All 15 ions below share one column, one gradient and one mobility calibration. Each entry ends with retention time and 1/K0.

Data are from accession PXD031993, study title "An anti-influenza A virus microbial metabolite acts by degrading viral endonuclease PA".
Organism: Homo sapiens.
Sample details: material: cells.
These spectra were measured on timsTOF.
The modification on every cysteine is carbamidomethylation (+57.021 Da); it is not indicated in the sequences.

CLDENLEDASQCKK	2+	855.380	18.6	1.106
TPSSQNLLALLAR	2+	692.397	75.7	0.986
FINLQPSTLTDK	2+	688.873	51.4	0.988
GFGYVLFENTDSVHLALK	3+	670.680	75.2	0.922
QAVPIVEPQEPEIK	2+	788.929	46.5	1.047
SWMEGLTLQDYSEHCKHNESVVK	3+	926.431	46.2	1.117
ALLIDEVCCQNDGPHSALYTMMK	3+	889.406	66.9	0.995
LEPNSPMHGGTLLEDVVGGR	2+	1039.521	59.7	1.196
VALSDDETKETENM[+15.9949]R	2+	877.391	12.3	1.114
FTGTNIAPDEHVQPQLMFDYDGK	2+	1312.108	61.9	1.340
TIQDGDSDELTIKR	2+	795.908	23.2	1.047
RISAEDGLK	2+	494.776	10.4	0.869
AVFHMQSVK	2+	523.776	21.0	0.857
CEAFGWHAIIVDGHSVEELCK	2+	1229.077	60.3	1.295
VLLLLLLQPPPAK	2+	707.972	87.9	1.034